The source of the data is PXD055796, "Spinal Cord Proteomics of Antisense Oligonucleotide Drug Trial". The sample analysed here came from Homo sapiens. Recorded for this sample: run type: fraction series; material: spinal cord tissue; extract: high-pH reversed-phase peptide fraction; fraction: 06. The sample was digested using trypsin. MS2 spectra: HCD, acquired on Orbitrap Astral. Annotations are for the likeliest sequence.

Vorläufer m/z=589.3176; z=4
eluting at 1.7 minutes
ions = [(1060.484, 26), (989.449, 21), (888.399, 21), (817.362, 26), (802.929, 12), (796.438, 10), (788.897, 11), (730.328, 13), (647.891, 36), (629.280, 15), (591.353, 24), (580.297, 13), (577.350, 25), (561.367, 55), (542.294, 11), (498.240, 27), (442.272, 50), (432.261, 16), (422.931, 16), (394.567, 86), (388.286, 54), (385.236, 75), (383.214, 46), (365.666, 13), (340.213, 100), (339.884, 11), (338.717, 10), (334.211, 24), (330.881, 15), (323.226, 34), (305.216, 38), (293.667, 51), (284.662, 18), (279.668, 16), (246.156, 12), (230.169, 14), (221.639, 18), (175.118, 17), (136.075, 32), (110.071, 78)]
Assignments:
175.12: y1 +R
246.16: y2 +A
383.21: y3 +H
498.24: y4 +D
629.28: y5 +M
730.33: y6 +T
365.67: y6 2+
817.36: y7 +S
888.40: y8 +A
989.45: y9 +T
1060.48: y10 +A
442.27: b1 +(tmtpro)-H
221.64: b1 2+
293.67: b3 2+ +GS
340.21: b4 3+ +K(tmtpro)
591.35: b5 2+ +Y
394.57: b5 3+
647.89: b6 2+ +L
432.26: b6 3+
284.66: b3-H2O 2+
110.07: imm H
136.08: imm Y
305.22: tag ion
Ranked matches:
1. (tmtpro)-HGSK(tmtpro)YLATASTMDHAR - 99%
Formula: C89[13C]14H166N26[15N]4O30S | Monoisotopic mass: 2353.2458 Da | Error: -1.9 ppm | Intensity explained: 66% | Backbone bonds with an ion: 14 of 15 | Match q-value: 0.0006 | Species: Homo sapiens | Order taken from the database: G2-S3